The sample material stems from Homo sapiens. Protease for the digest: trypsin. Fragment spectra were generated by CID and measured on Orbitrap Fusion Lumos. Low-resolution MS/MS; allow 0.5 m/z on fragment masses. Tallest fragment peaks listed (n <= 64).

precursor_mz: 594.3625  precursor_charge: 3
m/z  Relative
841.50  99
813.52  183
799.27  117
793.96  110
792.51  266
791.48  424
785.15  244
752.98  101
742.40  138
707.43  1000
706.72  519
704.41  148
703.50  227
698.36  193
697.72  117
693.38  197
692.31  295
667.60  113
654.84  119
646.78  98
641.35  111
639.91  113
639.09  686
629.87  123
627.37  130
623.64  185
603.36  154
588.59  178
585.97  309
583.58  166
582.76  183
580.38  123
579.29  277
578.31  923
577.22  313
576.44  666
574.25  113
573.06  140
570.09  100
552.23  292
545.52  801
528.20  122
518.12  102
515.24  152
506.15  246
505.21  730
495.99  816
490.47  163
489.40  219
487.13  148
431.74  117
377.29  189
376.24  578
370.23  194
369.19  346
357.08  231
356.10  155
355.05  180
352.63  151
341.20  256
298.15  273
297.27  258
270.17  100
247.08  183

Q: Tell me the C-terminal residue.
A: Lysine (K).

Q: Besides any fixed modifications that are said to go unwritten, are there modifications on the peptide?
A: Yes. Present: a TMT 6/10/11-plex tag on K15.

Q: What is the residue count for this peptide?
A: 15 residues long.

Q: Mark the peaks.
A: y1 +K(+229.16) = 376.24, y2 +E = 505.21, y3 +A = 576.44, y8++ = 545.52, y11++ +PII = 706.72, y13++ +GV = 785.15, y14++ +L = 841.50, b3 +VLG = 270.17, b4 +V = 369.19, b7 +PII = 692.31, b12++ = 603.36, b13++ +A = 639.09, b14++ +E = 703.50, b10++ or y7++ = 495.99, y5 or b8 = 791.48, p-H2O+++ = 588.59, y1 iso1 = 377.29, y2 iso1 = 506.15

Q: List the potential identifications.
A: {"VLGVPIIVQASQAEK(+229.16)": "secure, 99%"}

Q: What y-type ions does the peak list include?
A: y1, y2, y3, y8, y11, y13 and y14.

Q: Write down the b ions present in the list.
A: b3, b4, b7, b12, b13 and b14.